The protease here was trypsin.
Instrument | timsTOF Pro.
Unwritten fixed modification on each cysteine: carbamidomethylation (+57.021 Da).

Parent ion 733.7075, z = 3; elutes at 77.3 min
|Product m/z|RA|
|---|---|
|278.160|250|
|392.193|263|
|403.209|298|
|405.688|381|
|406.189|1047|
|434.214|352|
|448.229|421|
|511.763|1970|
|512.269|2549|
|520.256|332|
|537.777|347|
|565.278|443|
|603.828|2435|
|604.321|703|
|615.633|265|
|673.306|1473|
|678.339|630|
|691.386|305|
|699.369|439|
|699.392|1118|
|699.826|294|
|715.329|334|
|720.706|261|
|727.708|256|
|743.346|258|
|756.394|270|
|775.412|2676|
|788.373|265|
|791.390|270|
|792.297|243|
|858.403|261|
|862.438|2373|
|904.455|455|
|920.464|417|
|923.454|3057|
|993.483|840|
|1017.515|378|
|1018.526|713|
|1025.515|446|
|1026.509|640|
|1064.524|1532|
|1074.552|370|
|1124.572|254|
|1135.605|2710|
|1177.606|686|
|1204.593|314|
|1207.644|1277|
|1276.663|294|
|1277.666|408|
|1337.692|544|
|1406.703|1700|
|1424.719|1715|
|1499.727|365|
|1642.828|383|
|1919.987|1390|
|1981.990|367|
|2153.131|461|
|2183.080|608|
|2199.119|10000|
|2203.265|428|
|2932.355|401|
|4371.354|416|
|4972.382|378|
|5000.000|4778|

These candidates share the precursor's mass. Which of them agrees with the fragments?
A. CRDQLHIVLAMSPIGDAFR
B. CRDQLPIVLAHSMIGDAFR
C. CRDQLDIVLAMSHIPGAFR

Pick A, CRDQLHIVLAMSPIGDAFR.

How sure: secure
Ion assignments: y5 = 565.278 | y7 = 775.412 | y8 = 862.438 | y9 = 993.483 | y10 = 1064.524 | y11 = 1177.606 | y12 = 1276.663 | b5 = 673.306 | b6++ = 405.688 | b7 = 923.454 | b8++ = 511.763 | b9 = 1135.605 | b10++ = 603.828 | b11 = 1337.692 | b12 = 1424.719 | b12-H2O = 1406.703 | precursor-H2O+++ = 727.708 | precursor = 2199.119 | y12 isotope = 1277.666